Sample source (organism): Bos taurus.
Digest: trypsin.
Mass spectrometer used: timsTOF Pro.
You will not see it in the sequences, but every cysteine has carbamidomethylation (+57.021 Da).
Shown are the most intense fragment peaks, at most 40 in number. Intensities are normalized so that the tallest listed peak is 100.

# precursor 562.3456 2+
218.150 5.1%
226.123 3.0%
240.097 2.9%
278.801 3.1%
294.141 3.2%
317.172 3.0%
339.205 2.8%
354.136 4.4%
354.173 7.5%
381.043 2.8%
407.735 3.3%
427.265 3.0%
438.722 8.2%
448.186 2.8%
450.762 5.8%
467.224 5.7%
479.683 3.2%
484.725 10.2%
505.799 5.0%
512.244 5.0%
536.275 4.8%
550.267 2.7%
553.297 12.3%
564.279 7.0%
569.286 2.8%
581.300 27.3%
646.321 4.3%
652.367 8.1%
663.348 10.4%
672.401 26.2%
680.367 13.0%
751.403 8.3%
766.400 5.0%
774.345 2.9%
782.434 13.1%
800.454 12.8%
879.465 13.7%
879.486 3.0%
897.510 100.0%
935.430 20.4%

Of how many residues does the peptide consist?
Residues: 10.

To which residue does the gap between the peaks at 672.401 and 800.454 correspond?
Spacing 128.053 -> glutamine (Q), residue mass 128.059.

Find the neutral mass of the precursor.
A neutral mass of 1122.677 Da follows from (m/z − 1.00728) × 2.

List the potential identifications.
1. ILPQQNLVAK | 0.99

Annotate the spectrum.
y(2)	218.15
PQQ internal	354.17
y(9)(2+)	505.80
PQQNL internal	581.30
y(6)	672.40
PQQNLV internal	680.37
y(7)	800.45
y(8)	897.51

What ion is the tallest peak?
That's y(8) at m/z 897.510, in other words the last 8 residues (PQQNLVAK), charge 1+.

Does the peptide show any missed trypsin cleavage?
Count: 0.